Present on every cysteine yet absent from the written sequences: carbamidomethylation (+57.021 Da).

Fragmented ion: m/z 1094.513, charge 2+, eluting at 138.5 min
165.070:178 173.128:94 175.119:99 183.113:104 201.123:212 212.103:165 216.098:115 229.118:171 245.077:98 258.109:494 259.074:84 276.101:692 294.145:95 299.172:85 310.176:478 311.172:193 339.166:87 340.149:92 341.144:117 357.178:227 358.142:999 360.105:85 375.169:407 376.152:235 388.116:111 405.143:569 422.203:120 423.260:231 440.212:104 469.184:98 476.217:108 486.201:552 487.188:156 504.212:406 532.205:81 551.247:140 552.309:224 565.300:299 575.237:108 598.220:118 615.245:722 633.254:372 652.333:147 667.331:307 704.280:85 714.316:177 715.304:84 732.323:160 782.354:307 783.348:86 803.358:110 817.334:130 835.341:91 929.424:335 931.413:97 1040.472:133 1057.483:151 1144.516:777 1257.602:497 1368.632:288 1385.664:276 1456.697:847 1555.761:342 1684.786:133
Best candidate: EVM(+15.99)QEVAQLSQFDDELYK
Assignment confidence: 99%
Monoisotopic mass: 2187.0042 Da | Explained intensity: 81% | Backbone bonds with an ion: 15 of 17 | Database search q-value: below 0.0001 | From protein: Probable serine--tRNA ligase, cytoplasmic (sars-1, Q18678) | Protein's organism: Caenorhabditis elegans | Precursor neutral mass: 2187.011 Da
Peak labels: 201.123: a2, 216.098: int. SQ, 229.118: b2, 245.077: int. DE, 258.109: int. QE, 276.101: int. M(+15.99)Q, 299.172: int. VAQ, 310.176: y2, 339.166: int. QEV-H2O, 357.178: int. QEV, 358.142: b3-H2O, 360.105: int. DDE, 375.169: int. VM(+15.99)Q, 376.152: b3, 405.143: int. M(+15.99)QE, 423.260: y3, 440.212: b4-CH4SO, 476.217: a4, 486.201: b4-H2O, 487.188: b4-NH3, 504.212: b4, 552.309: y4, 615.245: b5-H2O, 633.254: b5, 667.331: y5, 714.316: b6-H2O, 715.304: b6-NH3, 732.323: b6, 782.354: y6, 803.358: b7, 929.424: y7, 931.413: b8, 1057.483: y8, 1144.516: y9, 1257.602: y10, 1368.632: y11-NH3, 1385.664: y11, 1456.697: y12, 1555.761: y13, 1684.786: y14

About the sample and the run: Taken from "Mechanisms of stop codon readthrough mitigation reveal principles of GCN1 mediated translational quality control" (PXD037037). The study's record names Caenorhabditis elegans and Homo sapiens. Proteins were digested with trypsin. Peptides were fragmented with HCD and the spectra were recorded on Q Exactive HF.